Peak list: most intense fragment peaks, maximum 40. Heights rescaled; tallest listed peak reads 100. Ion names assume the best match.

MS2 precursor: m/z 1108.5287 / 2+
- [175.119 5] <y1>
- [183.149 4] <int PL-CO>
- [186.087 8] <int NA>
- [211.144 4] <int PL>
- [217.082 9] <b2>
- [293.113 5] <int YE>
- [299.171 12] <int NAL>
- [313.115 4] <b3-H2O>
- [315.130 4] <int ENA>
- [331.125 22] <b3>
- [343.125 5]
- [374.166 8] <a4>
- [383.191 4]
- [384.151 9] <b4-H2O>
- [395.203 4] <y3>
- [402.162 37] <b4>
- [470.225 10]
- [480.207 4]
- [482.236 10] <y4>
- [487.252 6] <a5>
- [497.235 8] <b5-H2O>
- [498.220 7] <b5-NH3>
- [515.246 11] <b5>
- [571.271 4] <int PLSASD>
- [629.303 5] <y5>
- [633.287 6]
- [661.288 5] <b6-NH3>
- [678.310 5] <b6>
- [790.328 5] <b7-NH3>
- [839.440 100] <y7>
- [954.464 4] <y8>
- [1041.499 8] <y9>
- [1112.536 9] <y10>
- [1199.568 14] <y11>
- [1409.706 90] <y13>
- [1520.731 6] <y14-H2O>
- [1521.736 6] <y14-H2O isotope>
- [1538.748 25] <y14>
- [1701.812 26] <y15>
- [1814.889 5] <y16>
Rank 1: SENALYEPLSASDPLFSGYR (very high)
Modifications: none | Elemental formula: C99H146N24O34 | Error: -0.2 ppm | Explained intensity: 94% | Cleavages seen: 15 of 19 | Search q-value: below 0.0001 | Protein match: Uncharacterized protein (SPO3587, Q5LMH6) | Organism: Ruegeria pomeroyi | Order not shown by the fragments: S1-E2, P8-L9, P14-L15, G18-Y19

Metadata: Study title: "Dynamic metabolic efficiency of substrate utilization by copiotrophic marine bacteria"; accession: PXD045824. The study covers Alteromonas macleodii and Ruegeria pomeroyi DSS-3. Recorded for this sample: strain: DSS-3; material: cells; medium: glucose + acetate. Peptides were generated by digestion with trypsin. For these measurements the instrument was Orbitrap Fusion.